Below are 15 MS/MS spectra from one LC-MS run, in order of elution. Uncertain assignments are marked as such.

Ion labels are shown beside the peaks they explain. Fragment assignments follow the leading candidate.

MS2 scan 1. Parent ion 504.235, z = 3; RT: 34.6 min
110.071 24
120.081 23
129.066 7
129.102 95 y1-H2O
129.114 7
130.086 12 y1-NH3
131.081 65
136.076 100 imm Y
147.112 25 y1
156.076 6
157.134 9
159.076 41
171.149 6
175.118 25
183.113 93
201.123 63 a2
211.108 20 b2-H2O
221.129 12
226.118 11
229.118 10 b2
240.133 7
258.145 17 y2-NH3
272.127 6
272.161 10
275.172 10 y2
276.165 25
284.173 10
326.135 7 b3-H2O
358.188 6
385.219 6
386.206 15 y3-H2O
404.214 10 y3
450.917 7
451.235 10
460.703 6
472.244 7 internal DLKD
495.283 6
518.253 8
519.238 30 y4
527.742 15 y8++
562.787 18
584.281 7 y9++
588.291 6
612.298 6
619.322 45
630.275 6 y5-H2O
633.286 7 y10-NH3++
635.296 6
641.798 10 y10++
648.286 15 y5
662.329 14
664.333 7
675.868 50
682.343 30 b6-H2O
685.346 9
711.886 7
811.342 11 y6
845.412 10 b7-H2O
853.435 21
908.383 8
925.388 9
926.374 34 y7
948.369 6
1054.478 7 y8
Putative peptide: EVDLKDYEDQ[+0.9840]QK
Confidence: fairly confident
Alternatives: EVDLKDYEDQQ[+0.9840]K [doubtful]
The doubt is over which residue is modified.
Monoisotopic mass: 1509.6835 Da | Bond coverage: 10 of 11

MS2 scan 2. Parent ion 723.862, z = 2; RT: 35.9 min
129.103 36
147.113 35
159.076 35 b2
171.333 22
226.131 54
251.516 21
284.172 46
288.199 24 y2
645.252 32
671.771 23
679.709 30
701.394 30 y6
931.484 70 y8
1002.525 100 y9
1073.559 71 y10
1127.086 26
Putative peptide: SASQAATEDGQLLR
Confidence: fairly confident
Monoisotopic mass: 1445.7110 Da | Bond coverage: 6 of 13

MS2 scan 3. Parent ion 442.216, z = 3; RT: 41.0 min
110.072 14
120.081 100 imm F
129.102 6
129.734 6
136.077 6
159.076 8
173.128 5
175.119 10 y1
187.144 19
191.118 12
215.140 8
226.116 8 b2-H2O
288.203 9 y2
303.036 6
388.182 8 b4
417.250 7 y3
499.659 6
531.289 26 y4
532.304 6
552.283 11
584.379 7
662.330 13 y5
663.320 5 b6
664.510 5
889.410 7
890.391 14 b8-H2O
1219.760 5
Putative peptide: KDSGFQMNQ[+0.9840]LR
Confidence: leaning
Alternatives: KDSGFQMN[+0.9840]QLR [doubtful]
The doubt is over which residue is modified.

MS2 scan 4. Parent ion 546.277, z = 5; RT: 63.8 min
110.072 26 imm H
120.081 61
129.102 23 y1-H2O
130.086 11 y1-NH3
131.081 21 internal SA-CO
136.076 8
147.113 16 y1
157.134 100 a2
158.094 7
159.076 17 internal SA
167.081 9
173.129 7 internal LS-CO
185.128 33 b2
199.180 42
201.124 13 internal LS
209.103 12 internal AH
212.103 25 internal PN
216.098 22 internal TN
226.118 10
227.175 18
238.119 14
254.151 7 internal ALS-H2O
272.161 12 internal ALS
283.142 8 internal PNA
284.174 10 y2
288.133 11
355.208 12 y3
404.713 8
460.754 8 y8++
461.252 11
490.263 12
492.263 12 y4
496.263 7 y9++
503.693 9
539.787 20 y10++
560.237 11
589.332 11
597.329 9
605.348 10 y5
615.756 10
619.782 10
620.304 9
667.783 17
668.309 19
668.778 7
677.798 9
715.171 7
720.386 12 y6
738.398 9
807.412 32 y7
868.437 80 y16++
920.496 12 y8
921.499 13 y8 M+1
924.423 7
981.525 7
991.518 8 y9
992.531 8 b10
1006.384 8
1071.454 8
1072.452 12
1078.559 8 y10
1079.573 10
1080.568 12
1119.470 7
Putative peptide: ALTNAVAHVDDM[+15.9949]PNALSALSDLHAHK
Confidence: leaning
Alternatives: ALTNAVAHVDDMP[+15.9949]NALSALSDLHAHK [doubtful]
The doubt is over which residue is modified.

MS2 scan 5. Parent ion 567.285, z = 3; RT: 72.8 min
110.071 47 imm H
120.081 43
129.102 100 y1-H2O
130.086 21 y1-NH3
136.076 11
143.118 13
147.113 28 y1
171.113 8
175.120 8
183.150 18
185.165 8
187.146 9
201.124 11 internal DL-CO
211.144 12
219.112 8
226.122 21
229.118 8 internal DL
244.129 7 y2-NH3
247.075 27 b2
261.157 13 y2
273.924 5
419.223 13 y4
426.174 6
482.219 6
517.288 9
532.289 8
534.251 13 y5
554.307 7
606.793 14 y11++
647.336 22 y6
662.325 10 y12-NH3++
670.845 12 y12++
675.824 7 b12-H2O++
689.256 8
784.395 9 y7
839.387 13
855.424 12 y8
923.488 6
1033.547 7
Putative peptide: MDLKDLEAHIDSANK
Confidence: confident
Monoisotopic mass: 1698.8247 Da | Bond coverage: 10 of 14

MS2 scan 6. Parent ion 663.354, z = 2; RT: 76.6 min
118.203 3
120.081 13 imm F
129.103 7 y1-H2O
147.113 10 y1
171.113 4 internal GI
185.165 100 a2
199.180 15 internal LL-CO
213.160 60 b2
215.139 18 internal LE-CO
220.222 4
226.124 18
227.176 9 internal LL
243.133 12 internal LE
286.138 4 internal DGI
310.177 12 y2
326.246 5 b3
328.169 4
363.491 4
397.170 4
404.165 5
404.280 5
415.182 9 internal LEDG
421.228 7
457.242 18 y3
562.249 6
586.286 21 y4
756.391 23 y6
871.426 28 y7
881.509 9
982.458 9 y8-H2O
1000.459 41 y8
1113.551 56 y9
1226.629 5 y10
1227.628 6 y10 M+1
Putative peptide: VLLEDGIEFYK
Confidence: confident
Monoisotopic mass: 1324.6915 Da | Bond coverage: 9 of 10

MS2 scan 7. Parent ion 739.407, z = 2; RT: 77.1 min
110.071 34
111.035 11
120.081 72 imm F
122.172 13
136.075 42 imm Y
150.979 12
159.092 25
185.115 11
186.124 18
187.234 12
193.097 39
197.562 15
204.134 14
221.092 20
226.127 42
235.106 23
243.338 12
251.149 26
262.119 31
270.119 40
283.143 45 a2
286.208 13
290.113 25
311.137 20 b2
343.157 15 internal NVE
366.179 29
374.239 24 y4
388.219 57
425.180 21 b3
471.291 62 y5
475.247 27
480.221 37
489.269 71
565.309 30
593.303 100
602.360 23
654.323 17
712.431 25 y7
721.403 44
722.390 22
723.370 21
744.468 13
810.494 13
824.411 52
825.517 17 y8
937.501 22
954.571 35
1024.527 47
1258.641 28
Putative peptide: YFNVELIQPGAVK
Confidence: fairly confident
Monoisotopic mass: 1476.7977 Da | Bond coverage: 6 of 12

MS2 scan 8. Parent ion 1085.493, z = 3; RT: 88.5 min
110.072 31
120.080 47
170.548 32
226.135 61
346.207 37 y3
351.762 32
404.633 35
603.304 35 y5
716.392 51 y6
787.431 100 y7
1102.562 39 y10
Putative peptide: GSNSGM[+15.9949]DSNIDLTIVEDEEEESVALEQAQK selected as M+1
Confidence: tentative

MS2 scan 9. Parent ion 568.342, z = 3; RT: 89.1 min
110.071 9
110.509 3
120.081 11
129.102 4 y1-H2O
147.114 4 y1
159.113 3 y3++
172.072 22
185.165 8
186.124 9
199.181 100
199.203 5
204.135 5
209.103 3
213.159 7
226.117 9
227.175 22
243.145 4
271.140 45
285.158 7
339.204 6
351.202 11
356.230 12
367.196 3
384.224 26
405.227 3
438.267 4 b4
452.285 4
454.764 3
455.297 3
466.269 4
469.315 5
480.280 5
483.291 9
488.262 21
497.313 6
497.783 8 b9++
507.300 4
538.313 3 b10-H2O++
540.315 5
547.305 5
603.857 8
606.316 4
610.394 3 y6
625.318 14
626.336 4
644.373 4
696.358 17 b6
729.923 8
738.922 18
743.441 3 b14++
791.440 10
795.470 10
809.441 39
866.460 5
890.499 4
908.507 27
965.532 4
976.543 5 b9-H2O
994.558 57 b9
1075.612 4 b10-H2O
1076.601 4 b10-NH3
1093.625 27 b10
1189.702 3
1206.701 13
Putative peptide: KPVP[+15.9949]EEKVAVPVPVAK
Confidence: doubtful
Alternatives: KP[+15.9949]VPEEKVAVPVPVAK [doubtful]
The doubt is over which residue is modified.

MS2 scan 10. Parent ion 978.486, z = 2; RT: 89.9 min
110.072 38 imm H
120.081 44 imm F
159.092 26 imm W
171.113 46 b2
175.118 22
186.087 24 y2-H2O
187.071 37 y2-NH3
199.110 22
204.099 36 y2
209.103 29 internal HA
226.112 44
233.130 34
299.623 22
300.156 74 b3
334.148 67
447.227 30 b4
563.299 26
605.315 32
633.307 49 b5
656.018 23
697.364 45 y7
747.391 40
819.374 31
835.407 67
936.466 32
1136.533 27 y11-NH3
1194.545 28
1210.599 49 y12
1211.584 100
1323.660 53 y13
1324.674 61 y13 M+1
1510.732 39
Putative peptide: LGEFWLGNDNIHALTAQG
Confidence: fairly confident
Monoisotopic mass: 1954.9537 Da | Bond coverage: 7 of 17

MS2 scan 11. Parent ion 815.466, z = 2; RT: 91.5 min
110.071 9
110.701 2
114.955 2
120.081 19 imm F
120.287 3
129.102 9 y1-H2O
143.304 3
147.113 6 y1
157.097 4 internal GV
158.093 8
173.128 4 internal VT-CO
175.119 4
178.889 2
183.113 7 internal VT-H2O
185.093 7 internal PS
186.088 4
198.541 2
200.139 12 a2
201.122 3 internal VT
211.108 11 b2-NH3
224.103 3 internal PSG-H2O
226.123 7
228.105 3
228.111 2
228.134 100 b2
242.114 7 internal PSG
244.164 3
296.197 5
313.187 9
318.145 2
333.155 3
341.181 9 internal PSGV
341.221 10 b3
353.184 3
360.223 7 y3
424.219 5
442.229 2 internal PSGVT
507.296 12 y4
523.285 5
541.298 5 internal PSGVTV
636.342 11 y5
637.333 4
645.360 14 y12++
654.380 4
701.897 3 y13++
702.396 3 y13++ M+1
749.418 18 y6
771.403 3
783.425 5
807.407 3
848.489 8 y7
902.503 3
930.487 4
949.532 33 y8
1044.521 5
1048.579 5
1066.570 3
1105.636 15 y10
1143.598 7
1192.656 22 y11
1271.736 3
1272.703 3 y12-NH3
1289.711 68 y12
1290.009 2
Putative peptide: LNLPSGVTVLEFNVK
Confidence: confident
Monoisotopic mass: 1628.9138 Da | Bond coverage: 11 of 14

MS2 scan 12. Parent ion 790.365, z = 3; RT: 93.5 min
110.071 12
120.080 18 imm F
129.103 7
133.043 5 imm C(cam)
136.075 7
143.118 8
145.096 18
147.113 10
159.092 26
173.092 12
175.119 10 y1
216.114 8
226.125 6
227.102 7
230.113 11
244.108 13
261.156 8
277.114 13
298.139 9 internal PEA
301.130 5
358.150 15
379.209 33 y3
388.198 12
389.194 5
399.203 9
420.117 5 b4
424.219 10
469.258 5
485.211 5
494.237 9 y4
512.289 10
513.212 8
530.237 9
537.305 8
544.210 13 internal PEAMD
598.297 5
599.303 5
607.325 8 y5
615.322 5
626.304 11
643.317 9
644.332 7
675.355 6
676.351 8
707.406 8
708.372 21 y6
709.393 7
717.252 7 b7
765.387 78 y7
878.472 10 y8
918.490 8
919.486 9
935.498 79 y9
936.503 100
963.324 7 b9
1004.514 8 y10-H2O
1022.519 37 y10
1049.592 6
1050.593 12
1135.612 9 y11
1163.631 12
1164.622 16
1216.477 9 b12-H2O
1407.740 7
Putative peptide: GSDC[+57.0215]PEAMDLGTLSGIGTLDGFR
Confidence: confident
Monoisotopic mass: 2368.0675 Da | Bond coverage: 13 of 22

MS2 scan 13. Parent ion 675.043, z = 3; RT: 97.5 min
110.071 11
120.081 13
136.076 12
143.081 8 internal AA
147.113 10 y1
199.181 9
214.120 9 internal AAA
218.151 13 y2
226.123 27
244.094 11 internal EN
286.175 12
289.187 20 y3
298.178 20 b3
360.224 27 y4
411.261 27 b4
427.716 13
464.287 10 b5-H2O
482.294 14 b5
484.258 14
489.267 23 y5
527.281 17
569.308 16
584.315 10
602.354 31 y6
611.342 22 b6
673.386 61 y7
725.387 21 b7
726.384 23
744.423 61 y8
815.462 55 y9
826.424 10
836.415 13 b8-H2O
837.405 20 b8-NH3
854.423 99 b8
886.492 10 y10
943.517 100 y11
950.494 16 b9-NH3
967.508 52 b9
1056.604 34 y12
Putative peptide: PTVIAENELLGAAAAIEAAAK
Confidence: confident
Monoisotopic mass: 2022.0997 Da | Bond coverage: 18 of 20

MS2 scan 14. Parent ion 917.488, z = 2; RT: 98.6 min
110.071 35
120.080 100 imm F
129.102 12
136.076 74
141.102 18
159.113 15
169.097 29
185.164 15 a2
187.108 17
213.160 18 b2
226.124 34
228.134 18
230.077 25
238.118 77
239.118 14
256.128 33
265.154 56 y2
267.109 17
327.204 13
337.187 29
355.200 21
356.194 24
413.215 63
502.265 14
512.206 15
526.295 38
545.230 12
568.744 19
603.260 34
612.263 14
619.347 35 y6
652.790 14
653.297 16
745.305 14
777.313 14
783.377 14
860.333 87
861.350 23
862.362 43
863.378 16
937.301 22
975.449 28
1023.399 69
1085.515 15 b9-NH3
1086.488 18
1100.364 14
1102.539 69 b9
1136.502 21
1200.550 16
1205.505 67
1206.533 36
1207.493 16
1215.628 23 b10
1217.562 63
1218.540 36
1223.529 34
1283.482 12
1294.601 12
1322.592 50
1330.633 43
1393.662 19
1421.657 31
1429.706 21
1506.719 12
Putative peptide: VLIFQEENEIPASVFV
Confidence: leaning

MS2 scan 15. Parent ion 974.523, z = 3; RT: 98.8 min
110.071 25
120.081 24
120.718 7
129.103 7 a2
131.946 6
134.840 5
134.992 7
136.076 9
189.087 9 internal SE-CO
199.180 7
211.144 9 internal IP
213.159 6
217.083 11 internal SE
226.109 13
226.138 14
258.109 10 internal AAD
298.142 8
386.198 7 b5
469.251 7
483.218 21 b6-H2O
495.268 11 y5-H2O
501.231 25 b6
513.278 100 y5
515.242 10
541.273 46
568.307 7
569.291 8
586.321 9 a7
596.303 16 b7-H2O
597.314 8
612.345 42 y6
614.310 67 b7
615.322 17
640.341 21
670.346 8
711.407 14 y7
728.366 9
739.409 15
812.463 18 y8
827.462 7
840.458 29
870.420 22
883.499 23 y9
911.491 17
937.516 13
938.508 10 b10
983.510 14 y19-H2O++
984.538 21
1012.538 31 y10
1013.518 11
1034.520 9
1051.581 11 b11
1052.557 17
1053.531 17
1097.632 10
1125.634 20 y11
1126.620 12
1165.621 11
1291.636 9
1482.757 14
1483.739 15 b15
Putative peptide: VGSAADIPINISETDLSLLT[+27.9949]ATVVPPSGR
Confidence: doubtful
Alternatives: VGSAADIPINISETDLS[+27.9949]LLTATVVPPSGR [doubtful]; VGSAADIPINISETDLSLLTAT[+27.9949]VVPPSGR [doubtful]
The doubt is over which residue is modified.

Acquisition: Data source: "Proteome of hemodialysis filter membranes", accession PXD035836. Material from Homo sapiens was analysed. Experimental condition: material: hemodialysis membrane eluate; clinical group: end stage renal disease; treatment: hemodialysis; extract: chaotropic buffer elution; time: day 9; method: Orbitrap Exploris 480 with FAIMS. The proteins were cleaved with trypsin. Dissociation method: HCD.